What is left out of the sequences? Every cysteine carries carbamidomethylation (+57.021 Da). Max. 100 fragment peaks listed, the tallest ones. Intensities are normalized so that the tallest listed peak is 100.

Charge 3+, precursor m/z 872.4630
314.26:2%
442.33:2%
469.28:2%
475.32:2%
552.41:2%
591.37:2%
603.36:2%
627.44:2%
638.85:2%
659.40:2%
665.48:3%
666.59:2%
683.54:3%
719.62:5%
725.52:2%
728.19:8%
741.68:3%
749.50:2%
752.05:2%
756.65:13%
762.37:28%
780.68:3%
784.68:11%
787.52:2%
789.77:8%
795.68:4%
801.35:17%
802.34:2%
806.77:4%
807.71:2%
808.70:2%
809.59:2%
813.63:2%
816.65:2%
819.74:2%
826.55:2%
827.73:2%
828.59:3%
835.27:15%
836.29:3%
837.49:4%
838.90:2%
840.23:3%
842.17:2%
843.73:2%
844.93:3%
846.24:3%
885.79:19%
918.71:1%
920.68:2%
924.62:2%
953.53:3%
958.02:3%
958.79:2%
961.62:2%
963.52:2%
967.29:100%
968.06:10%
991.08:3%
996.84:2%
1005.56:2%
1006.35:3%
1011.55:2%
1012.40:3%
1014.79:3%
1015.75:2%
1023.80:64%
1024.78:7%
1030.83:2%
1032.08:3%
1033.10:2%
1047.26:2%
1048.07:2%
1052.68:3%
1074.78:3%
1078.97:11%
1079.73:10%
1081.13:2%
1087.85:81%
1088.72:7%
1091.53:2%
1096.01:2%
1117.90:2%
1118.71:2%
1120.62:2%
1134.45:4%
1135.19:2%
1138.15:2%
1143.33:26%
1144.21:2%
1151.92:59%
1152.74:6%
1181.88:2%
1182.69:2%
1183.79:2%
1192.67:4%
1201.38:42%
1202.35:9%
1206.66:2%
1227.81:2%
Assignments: 314.26 = b3, 442.33 = b4, 659.40 = y5, 665.48 = b6-H2O, 683.54 = b6, 728.19 = y11²⁺, 784.68 = y12²⁺, 801.35 = y19³⁺, 835.27 = y13²⁺, 885.79 = y14²⁺, 924.62 = y7, 967.29 = y15²⁺, 1023.80 = y16²⁺, 1052.68 = y8, 1078.97 = y17-H2O²⁺ or y17-NH3²⁺, 1087.85 = y17²⁺, 1151.92 = y18²⁺, 1201.38 = y19²⁺
First choice: TLVQQLYTTLCIEQHQLNKER, probability 0.99
Modified residues: only the fixed ones
Elemental formula: C113H187N33O36S
Calculated monoisotopic mass: 2614.3537 Da
Mass error: +5.1 ppm
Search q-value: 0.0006
Neutral mass: 2614.367 Da
Order not shown by the fragments: T1-L2, C11-E13, H15-Q16, L17-R21

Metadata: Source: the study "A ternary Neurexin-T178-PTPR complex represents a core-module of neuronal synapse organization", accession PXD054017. Species listed for the study: Mus musculus and Rattus norvegicus. The sample: material: brain membrane fraction; treatment: affinity purification with anti-NRX1-3; method: Orbitrap Elite, CID top10. Cleavage enzyme: trypsin. Tandem mass spectra were obtained by CID. Fragment tolerance: 0.5 m/z.